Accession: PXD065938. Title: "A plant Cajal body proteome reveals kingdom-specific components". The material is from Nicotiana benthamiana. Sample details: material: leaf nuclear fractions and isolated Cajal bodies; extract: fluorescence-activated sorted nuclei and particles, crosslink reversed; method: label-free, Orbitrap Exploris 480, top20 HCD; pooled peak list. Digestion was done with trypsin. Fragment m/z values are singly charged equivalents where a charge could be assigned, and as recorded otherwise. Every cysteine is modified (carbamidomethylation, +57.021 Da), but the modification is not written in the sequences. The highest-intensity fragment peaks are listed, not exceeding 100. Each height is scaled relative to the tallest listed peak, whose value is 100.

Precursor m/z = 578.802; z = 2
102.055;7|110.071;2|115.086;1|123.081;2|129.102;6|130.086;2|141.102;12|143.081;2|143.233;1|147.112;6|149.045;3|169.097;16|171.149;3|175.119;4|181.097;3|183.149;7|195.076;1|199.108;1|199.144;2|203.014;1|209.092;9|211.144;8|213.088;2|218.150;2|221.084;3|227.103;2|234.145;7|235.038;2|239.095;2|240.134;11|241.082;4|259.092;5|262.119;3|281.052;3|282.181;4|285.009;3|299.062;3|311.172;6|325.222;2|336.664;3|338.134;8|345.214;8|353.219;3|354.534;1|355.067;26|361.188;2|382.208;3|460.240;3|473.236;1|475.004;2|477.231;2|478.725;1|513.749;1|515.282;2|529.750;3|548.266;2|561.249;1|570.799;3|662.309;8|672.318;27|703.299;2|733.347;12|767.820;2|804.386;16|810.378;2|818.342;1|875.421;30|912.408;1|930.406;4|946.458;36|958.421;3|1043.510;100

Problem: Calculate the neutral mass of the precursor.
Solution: A neutral mass of 1155.589 Da follows from (m/z − 1.00728) × 2.

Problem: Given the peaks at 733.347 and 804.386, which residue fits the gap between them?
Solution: The interval measures 71.039 and matches alanine (A), residue mass 71.037.

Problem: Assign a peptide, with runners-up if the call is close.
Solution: IPAAAANANESK (confidence 99%)

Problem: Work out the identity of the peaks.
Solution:
y1 +K: 147.112
y2 +S: 234.145
y4 +NE: 477.231
y5 +A: 548.266
y6 +N: 662.309
y7 +A: 733.347
y8 +A: 804.386
y9 +A: 875.421
y10 +A: 946.458
y11 +P: 1043.510
b2 +IP: 211.144
b3 +A: 282.181
b4 +A: 353.219
y1-H2O: 129.102
y1-NH3: 130.086
y11-NH3(2+): 513.749
a2: 183.149
a4: 325.222
AA-CO internal: 115.086
PA-CO internal: 141.102
AA internal: 143.081
PA internal: 169.097
PAA internal: 240.134
PAAA internal: 311.172
PAAAA internal: 382.208
imm. E: 102.055

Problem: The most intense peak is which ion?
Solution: You are looking at y11 at m/z 1043.510, which corresponds to the last 11 residues (PAAAANANESK), charge 1+.

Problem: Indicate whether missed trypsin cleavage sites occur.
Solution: None were missed.